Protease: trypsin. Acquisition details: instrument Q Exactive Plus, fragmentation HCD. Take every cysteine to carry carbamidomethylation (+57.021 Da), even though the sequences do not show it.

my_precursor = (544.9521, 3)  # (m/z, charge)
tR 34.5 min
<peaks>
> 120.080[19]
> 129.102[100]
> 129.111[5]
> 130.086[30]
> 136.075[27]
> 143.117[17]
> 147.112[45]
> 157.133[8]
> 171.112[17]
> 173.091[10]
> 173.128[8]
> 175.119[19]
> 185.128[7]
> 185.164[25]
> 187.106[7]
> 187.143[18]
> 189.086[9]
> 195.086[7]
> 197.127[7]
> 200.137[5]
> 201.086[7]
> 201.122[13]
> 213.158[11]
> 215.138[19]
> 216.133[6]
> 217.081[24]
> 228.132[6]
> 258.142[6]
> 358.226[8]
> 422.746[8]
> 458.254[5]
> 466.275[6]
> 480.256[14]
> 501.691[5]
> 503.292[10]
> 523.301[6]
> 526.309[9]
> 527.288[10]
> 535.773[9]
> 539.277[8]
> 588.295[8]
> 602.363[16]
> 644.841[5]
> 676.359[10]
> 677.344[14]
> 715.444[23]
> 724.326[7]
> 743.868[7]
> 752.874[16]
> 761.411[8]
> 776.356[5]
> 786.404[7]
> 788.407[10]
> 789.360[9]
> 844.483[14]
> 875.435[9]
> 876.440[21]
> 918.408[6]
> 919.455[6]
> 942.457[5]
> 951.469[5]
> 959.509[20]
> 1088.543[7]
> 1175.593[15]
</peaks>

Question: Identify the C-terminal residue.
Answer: Lysine, symbol K.

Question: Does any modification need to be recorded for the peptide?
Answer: No reportable modification.

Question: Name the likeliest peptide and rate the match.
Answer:
1. KSEISEDELVRAEK (prob. 99%)

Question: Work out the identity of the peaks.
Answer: y1 at 147.112, y4 at 503.292, y5 at 602.363, y6 at 715.444, y6^2 at 358.226, y7 at 844.483, y7^2 at 422.746, y8 at 959.509, y8^2 at 480.256, y9 at 1088.543, y10 at 1175.593, y10^2 at 588.295, y11^2 at 644.841, y13^2 at 752.874, b2 at 216.133, b3^2 at 173.091, b4 at 458.254, b7 at 789.360, b8 at 918.408, b13^2 at 743.868, y1-18 at 129.102, y1-17 at 130.086, y2-18 at 258.142, y9-18^2 at 535.773, prec-17^3 at 539.277, R immonium at 129.111

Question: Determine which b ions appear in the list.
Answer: b2, b3, b4, b7, b8 and b13.

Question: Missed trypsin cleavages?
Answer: Yes: after K1 and R11 (2 in all).